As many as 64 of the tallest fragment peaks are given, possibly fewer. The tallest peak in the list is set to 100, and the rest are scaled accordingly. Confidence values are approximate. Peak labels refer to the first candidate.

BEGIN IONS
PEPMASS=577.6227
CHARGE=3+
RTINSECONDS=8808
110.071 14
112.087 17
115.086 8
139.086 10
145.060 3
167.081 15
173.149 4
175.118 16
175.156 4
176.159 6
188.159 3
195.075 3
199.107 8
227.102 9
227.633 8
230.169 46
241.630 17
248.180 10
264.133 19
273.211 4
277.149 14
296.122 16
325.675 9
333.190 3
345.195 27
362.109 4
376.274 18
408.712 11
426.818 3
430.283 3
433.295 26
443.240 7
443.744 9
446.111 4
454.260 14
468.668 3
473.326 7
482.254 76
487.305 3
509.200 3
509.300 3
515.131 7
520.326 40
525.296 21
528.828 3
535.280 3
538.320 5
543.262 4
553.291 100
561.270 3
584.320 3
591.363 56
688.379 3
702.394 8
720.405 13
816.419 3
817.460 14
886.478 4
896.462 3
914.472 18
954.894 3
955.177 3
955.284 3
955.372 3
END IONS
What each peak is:
376.274: y(1)
433.295: y(2)
520.326: y(3)
591.363: y(4)
720.405: y(5)
817.460: y(6)
345.195: b(1)
482.254: b(2)
241.630: b(2) 2+
553.291: b(3)
277.149: b(3) 2+
325.675: b(4) 2+
702.394: y(5)-H2O
886.478: y(7)-H3PO4
443.744: y(7)-H3PO4 2+
535.280: b(3)-H2O
816.419: b(6)-H3PO4
408.712: b(6)-H3PO4 2+
454.260: a(2)
525.296: a(3)
145.060: int SG
199.107: int PE-CO
227.102: int PE
362.109: int PPS[+79.9663]
110.071: Imm-H
230.169: whole tag
Sequence: [+229.1629]-DHAPPS[+79.9663]PEASGK[+229.1629]
Confidence: firm
Other possibilities: none
Error: +1.2 ppm
Precursor neutral mass: 1729.846 Da

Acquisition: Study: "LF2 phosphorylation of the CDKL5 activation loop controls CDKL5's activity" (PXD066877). Sample species: Chlamydomonas reinhardtii. Sample conditions: method: TMT 6-plex, Q Exactive Plus. Digest: trypsin. Fragmented using HCD.